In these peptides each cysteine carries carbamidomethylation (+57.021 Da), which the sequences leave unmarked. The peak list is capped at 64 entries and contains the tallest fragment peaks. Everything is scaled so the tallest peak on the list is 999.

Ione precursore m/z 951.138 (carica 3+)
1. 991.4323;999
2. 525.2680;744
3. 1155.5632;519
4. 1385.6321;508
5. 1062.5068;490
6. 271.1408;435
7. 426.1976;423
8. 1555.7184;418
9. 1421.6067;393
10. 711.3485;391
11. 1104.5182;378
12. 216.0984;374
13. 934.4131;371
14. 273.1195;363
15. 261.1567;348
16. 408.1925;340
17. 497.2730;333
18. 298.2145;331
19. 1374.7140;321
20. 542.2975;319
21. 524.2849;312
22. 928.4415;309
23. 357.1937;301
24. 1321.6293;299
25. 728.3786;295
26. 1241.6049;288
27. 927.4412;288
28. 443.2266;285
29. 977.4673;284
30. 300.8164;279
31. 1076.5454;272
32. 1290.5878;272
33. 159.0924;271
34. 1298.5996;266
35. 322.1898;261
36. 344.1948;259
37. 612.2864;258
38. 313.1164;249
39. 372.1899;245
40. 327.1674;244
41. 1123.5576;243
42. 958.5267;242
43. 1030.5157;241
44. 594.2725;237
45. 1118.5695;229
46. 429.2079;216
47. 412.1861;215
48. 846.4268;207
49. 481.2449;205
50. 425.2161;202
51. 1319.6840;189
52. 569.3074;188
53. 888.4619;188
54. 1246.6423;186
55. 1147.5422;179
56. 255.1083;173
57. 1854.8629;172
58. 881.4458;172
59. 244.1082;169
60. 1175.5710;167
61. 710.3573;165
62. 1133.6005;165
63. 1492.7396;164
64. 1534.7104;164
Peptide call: VGNTGLWGLVNNAGISGHLGPNEWM(ox)NK
Chance of being right: 0.99
Close rivals: none in contention
Formula: C125H191N37O38S
Theoretical neutral mass: 2850.3871 Da
Intensity explained: 57%
Source protein: Retinol dehydrogenase 16 (Rdh16, P50170)
Protein positions: 101-127
Organism: Rattus norvegicus
Observed mass: 2850.392 Da
Peaks accounted for: 159.09 imm(W), 216.10 NT internal, 244.11 WG internal, 255.11 GNT-H2O internal, 261.16 y2, 271.14 b3, 273.12 GNT internal, 344.19 a4, 357.19 GLW internal, 372.19 b4, 408.19 y3, 412.19 b5-NH3, 429.21 b5, 524.28 b6-H2O, 525.27 b6-NH3, 542.30 b6, 594.27 y4, 612.29 y10-H2O++, 711.35 b7-NH3, 728.38 b7, 927.44 y8-CH4SO, 928.44 y8-CH4SO 13C, 934.41 y7, 977.47 y18++, 991.43 y8, 1104.52 y9, 1123.56 y21-CH4SO++, 1155.56 y21++, 1298.60 y11, 1321.63 y12-CH4SO, 1385.63 y12, 1854.86 y17

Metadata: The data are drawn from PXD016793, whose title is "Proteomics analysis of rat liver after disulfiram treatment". Taxon: Rattus norvegicus. Recorded for this sample: strain: Sprague-Dawley; material: liver; treatment: none (standard diet alone); dose: 0 mg/kg body weight; medium: standard diet; time: 12 weeks. The peptides come from proteins digested with trypsin. Recorded with HCD fragmentation (instrument: Q Exactive).